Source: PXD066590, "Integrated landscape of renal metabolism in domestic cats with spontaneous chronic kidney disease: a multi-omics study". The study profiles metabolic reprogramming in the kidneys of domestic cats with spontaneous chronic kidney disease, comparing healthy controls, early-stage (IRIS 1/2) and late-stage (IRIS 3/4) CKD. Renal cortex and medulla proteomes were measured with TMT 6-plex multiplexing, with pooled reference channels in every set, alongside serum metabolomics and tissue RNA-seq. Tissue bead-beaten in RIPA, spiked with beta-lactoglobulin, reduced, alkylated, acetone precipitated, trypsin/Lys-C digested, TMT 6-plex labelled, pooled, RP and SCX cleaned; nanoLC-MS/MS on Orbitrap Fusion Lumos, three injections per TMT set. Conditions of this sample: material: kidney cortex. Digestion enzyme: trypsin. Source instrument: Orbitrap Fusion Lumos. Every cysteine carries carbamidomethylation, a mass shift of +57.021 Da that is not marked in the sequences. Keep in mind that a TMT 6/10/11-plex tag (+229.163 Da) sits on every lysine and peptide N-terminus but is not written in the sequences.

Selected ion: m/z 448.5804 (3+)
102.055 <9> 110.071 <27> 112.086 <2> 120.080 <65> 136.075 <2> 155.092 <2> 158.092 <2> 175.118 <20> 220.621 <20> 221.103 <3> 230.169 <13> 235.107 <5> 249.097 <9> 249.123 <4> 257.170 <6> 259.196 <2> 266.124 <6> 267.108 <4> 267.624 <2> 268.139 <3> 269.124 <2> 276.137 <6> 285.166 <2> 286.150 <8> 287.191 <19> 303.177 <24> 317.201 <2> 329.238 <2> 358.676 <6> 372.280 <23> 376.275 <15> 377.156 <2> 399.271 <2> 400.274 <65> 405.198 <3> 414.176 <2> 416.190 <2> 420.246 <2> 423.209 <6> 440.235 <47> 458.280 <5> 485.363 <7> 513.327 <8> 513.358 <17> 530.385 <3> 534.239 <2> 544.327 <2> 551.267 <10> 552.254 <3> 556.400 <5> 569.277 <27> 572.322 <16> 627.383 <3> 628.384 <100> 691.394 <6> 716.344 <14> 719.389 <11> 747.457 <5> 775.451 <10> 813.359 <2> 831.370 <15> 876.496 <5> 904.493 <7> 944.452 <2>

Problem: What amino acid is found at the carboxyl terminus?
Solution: Residue: arginine (R).

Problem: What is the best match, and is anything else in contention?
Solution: GLLDFEHQR (confidence 0.99)

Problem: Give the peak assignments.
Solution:
* 102.06 = imm E
* 110.07 = imm H
* 112.09 = imm R-NH3
* 120.08 = imm F
* 158.09 = y1-NH3+
* 175.12 = y1+
* 220.62 = y3++
* 230.17 = cleaved tag
* 249.10 = int EH-H2O
* 259.20 = a1+
* 266.12 = int HQ
* 267.11 = int EH
* 276.14 = y4-H2O++
* 285.17 = y2-H2O+
* 286.15 = y2-NH3+
* 287.19 = b1+
* 303.18 = y2+
* 358.68 = y5++
* 372.28 = a2+
* 400.27 = b2+
* 414.18 = int FEH
* 416.19 = y6++
* 423.21 = y3-NH3+
* 440.24 = y3+
* 485.36 = a3+
* 513.36 = b3+
* 551.27 = y4-H2O+
* 552.25 = y4-NH3+
* 569.28 = y4+
* 628.38 = b4+
* 716.34 = y5+
* 747.46 = a5+
* 775.45 = b5+
* 813.36 = y6-H2O+
* 831.37 = y6+
* 876.50 = a6+
* 904.49 = b6+
* 944.45 = y7+

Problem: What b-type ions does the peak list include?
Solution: b1, b2, b3, b4, b5 and b6.

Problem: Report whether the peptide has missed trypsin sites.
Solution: Zero.

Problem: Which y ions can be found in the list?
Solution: y1, y2, y3, y4, y5, y6 and y7.

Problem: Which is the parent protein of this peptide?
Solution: Glucosidase II alpha subunit (GANAB, A0ABI8ARR4), residues 174 to 182.